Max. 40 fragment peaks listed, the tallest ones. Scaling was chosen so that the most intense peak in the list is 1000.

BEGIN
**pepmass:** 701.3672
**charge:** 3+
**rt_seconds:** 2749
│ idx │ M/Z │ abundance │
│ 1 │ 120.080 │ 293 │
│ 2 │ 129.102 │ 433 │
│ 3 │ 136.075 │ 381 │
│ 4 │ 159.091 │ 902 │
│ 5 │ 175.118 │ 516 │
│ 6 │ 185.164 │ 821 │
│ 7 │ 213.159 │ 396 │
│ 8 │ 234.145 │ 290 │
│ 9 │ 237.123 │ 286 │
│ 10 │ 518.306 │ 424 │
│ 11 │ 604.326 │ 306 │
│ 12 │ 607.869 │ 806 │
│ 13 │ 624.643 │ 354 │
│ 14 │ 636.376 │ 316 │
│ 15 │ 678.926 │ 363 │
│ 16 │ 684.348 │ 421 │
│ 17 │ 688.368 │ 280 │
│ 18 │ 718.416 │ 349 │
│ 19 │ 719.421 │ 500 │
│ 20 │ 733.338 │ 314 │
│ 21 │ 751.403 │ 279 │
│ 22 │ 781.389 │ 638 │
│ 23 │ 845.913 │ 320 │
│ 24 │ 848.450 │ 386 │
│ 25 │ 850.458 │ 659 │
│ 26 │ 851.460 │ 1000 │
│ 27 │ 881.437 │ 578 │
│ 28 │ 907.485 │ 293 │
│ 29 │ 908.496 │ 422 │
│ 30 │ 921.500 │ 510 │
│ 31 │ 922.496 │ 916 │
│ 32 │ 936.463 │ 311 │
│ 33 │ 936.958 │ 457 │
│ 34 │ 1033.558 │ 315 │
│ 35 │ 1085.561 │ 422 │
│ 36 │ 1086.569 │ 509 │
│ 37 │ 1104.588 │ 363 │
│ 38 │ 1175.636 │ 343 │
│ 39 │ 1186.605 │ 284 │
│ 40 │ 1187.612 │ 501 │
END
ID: IVQAEGEAEAAK[Carbamidomethyl]MLGEALSK (prob. 90%)
Calculated mass: 2101.0725 Da; Mass error: +3.4 ppm; Bond coverage: 11 of 19; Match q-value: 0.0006; From protein: Prohibitin-2 (Phb2, O35129); Organism: Mus musculus; Order not fixed by the main ion series: I1-V2, G6-E7, A8-E9, M13-L14, G15-L18, S19-K20
Peak assignments:
185.164: a2
781.389: y15++
881.437: y17++
936.958: y18-NH3++
129.102: y1-H2O
684.348: b13-H2O++
213.159: b2
848.450: y8
1104.588: y10
1175.636: y11
845.913: y16++
1033.558: y9
936.463: y18-H2O++
604.326: y6
234.145: y2
688.368: y13++

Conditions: Material from Mus musculus was analysed. Recorded for this sample: material: liver; extract: carbamyl-lysine peptide immunoenrichment. Cleaved with trypsin. These are HCD spectra acquired on Orbitrap Fusion Lumos.